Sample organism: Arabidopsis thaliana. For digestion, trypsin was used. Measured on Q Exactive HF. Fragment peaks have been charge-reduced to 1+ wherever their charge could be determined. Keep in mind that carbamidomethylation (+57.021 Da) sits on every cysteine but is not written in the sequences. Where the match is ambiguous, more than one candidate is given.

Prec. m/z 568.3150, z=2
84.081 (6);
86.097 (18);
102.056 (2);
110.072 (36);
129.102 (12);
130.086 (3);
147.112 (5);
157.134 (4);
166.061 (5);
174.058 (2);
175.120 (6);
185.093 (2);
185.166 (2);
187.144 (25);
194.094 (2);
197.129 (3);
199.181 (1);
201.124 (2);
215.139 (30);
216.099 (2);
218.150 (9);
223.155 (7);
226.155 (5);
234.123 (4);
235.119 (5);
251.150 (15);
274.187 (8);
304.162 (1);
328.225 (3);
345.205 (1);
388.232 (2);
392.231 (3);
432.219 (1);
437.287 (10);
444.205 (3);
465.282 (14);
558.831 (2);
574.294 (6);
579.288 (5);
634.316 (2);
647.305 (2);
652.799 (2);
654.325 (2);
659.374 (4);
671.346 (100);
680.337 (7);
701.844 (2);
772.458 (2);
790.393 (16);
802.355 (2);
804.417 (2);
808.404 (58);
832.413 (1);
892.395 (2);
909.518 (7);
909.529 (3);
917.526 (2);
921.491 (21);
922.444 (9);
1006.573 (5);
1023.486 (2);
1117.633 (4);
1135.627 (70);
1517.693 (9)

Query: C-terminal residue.
Arginine, written R.

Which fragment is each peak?
y1 +R 175.120; y3 +VN 388.232; y5 +GE 574.294; y6 +P 671.346; y7 +H 808.404; y8 +I 921.491; b2 +TI 215.139; b3 +I 328.225; b4 +H 465.282; y6-NH3 654.325; y7-H2O 790.393; b2-H2O 197.129; a2 187.144; a4 437.287; precursor 1135.627; internal IH-CO 223.155; internal HP 235.119; internal IH 251.150; immonium L/I 86.097; immonium E 102.056; immonium H 110.072

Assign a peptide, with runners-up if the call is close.
TIIHPGEVNR, high